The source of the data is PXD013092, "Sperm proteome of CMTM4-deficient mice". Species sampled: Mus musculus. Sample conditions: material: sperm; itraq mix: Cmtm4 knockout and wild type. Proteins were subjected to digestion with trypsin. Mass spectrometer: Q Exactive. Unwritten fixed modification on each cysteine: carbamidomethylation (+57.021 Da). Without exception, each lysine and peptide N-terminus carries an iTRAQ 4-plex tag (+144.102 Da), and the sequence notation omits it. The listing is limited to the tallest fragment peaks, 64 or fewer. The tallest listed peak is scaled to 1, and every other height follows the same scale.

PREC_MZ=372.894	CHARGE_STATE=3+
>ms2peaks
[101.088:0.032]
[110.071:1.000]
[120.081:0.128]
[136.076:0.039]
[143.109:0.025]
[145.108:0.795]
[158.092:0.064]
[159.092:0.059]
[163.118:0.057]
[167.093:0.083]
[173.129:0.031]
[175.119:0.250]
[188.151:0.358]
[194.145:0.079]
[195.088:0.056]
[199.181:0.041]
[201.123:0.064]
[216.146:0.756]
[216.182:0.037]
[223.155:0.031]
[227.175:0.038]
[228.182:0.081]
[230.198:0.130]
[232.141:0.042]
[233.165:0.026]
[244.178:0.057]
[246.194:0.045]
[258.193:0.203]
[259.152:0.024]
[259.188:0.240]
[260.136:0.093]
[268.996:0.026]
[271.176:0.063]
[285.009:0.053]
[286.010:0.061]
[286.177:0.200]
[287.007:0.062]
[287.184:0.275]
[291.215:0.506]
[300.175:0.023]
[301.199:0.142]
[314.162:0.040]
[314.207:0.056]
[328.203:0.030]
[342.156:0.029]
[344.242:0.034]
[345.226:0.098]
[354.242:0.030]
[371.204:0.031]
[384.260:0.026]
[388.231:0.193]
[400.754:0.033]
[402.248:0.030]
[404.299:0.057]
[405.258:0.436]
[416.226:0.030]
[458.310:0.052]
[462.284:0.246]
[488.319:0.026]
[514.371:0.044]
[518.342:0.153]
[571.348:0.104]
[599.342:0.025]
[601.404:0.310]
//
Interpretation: LFGHLNK
Confidence in the match: high
Modifications: only the fixed ones; Molecular formula: C47[13C]6H85N13[15N]2O11; Backbone bonds with an ion: 5 of 6; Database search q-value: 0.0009; Protein's organism: Mus musculus; Order not fixed by the main ion series: L5-N6
Fragment ions:
  110.07 Imm-H
  120.08 Imm-F
  145.11 cleaved tag
  230.20 a1
  258.19 b1
  291.22 y1
  300.18 b4^2
  328.20 y4^2
  342.16 internal FGH
  388.23 y2-NH3
  405.26 b2
  462.28 b3
  518.34 y3
  571.35 a4
  599.34 b4